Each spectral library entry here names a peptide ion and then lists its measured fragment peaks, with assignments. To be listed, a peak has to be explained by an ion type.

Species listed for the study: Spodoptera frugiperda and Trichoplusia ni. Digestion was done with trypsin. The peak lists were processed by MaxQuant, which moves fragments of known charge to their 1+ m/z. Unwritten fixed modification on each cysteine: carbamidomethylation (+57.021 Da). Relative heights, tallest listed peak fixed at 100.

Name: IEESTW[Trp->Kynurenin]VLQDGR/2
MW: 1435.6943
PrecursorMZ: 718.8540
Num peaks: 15
215.139 44 a2
232.140 31 y2
243.134 59 b2
347.168 15 y3
372.177 4 b3
475.228 22 y4
588.310 55 y5
687.383 50 y6
877.452 39 y7
978.495 32 y8
1065.527 96 y9
1073.521 9 b9-NH3
1176.559 7 y10-H2O
1194.578 100 y10
1323.625 29 y11
Confidence: 0.90

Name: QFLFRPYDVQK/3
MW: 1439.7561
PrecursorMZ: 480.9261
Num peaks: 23
120.081 19 immonium F
129.102 27 y1-H2O
130.087 12 y1-NH3
147.113 18 y1
248.140 9 a2
257.161 6 y2-H2O
258.122 6 b2-H2O
275.172 6 y2
304.177 6 internal FR
374.241 11 y3
532.250 6 internal RPYD
674.373 6 b5-H2O
749.384 16 y6
905.485 22 y7
1035.531 8 y8-NH3
1049.521 100 b8-H2O
1050.511 23 b8-NH3
1052.553 74 y8
1148.595 30 b9-H2O
1149.579 7 b9-NH3
1165.633 57 y9
1277.637 10 b10-NH3
1312.701 12 y10
Confidence: 0.99